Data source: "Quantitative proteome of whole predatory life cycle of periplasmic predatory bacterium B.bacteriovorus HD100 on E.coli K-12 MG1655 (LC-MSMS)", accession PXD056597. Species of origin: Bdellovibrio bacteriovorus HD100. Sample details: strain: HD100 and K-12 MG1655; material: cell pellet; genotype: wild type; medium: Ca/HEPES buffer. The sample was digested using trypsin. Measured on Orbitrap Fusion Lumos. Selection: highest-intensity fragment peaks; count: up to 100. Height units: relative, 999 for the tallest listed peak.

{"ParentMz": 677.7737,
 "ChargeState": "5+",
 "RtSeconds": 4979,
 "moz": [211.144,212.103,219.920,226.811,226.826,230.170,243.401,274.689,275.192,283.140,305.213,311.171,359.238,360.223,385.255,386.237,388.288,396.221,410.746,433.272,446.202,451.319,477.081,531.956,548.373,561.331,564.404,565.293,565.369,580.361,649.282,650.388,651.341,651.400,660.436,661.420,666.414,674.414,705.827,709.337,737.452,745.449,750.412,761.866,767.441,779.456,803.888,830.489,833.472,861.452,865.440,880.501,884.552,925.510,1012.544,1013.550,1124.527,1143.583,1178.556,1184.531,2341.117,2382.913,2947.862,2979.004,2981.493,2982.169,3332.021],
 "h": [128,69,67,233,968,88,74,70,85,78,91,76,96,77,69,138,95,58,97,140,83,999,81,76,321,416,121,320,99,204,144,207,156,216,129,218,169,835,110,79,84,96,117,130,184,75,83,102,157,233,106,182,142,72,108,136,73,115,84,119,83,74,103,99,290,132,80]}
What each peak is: 451.319 (y1 +K[+304.2071]), 580.361 (y2 +E), 651.400 (y3 +A), 779.456 (y4 +Q), 880.501 (y5 +T), 433.272 (b1 +[+304.2071]-Q), 561.331 (b3 +AG), 674.414 (b4 +L), 884.552 (b6 +PL), 446.202 (internal PGYQ), 305.213 (cleaved tag)
Peptide: [+304.2071]-QAGLPLVPGYQGENQDVAHLITQAEK[+304.2071] (prob. 90%)
Precursor error: -0.4 ppm
Bond coverage: 9 of 25
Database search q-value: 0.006
Source protein: Pyruvate carboxylase (Bd3578, Q6MHG7)
Position in protein: 127-152
Taxon: Bdellovibrio bacteriovorus
Stretches of unproven order: A2-G3, P5-L6, V7-I21